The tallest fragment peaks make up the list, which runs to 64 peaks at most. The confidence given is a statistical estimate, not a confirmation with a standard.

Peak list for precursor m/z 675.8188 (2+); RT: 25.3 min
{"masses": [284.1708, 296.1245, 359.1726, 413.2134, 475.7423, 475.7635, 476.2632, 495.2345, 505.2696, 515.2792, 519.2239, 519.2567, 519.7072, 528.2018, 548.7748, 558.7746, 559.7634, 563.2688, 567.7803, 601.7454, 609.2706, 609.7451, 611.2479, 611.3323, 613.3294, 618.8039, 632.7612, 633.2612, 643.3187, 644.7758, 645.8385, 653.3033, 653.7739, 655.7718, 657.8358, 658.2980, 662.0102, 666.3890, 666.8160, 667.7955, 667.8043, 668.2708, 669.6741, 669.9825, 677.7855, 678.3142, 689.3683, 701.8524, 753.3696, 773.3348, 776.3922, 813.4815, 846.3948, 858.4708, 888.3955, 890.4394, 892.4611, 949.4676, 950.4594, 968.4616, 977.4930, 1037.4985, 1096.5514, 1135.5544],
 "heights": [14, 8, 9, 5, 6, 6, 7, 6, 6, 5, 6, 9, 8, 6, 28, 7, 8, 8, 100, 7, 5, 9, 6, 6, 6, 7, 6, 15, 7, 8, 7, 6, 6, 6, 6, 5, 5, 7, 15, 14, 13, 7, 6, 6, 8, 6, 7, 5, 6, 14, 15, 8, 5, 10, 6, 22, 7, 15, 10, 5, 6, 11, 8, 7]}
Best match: DTPFNYSIEHK
Estimated confidence: 0.99
Other contenders: none in contention
Modified residues: none
Error: -1.6 ppm
Intensity explained: 36%
Observed mass: 1349.623 Da
Peak assignments:
284.1708  y(2)
296.1245  b(3)-H2O
359.1726  internal PFN
413.2134  y(3)
519.2567  y(8)(2+)
558.7746  y(9)-H2O(2+)
567.7803  y(9)(2+)
613.3294  y(5)
666.8160  precursor-H2O(2+)
776.3922  y(6)
890.4394  y(7)
1037.4985  y(8)

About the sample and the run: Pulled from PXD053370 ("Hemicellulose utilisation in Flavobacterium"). The sample is from Flavobacterium sp. F52. Experimental condition: strain: DSM2064 (UW101); material: whole cells; medium: minimal A medium with xyloglucan. Peptides were generated by digestion with trypsin. Mass spectrometer: Orbitrap Fusion.